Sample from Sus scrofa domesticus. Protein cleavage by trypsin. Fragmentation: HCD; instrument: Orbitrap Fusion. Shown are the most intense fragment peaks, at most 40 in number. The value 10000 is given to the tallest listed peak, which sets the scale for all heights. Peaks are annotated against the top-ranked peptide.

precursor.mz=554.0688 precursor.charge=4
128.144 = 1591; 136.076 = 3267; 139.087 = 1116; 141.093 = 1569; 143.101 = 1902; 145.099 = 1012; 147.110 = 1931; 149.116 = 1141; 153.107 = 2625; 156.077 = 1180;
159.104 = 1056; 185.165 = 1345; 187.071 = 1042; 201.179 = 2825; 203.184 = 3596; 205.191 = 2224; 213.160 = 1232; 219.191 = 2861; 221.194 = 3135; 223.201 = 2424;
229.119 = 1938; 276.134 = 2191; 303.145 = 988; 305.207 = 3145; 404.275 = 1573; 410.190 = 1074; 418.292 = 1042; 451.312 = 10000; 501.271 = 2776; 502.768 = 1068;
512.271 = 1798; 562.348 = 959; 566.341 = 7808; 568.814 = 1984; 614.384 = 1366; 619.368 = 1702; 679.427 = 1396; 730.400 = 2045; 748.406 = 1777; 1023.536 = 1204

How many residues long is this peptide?
A total of 14 residues.

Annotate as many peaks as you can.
{"451.312": "y1+", "566.341": "y2+", "679.427": "y3+", "562.348": "b2+", "619.368": "b3+", "748.406": "b4+", "1023.536": "b6+", "512.271": "b6++", "568.814": "b7++", "730.400": "b4-H2O+"}

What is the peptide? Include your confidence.
EK[+304.2054]GEFQLVLDALDK[+304.2054], near certain

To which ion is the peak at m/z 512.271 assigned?
It is b6++ at m/z 512.271: the first 6 residues (EKGEFQ), charge 2+.

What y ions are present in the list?
y1, y2 and y3.

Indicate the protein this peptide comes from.
Carbonic anhydrase 3 (CA3, Q5S1S4), residues 152 to 165 (not unique: other genes encoding it, 7).

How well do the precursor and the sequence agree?
That is an error of -4.7 ppm, since the calculated m/z is 554.0714.